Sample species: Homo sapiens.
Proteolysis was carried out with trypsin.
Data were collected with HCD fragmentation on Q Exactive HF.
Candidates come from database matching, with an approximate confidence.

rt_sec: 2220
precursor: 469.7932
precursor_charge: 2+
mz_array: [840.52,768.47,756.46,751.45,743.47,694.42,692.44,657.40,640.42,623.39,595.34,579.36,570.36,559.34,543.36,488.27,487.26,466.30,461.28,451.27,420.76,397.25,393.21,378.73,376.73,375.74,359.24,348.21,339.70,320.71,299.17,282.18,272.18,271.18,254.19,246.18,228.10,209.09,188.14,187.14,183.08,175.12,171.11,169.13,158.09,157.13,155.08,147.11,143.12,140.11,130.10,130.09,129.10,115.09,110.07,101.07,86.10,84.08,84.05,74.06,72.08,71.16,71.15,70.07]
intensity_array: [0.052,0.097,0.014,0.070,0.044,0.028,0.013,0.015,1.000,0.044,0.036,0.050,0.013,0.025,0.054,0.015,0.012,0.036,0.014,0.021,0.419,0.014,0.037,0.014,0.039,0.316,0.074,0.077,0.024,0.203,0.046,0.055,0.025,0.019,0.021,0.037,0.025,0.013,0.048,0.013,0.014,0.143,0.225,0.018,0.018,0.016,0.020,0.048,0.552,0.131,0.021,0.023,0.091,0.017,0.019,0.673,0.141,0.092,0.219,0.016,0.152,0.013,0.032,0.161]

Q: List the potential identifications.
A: GLQPK[Propionyl]K[Propionyl]R - 90%

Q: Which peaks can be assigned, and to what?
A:
175.12 y1
359.24 y2
543.36 y3
640.42 y4
320.71 y4^2+
768.47 y5
171.11 b2
299.17 b3
158.09 y1-NH3
623.39 y4-NH3
751.45 y5-NH3
143.12 a2
271.18 a3
461.28 precursor-NH3^2+
254.19 internal PK[Propionyl]-CO
282.18 internal PK[Propionyl]
466.30 internal PK[Propionyl]K[Propionyl]
70.07 P immonium
84.05 Q-NH3 immonium
86.10 L/I immonium
101.07 Q immonium

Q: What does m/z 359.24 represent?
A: m/z 359.24 represents y2, namely the last 2 residues (KR), charge 1+.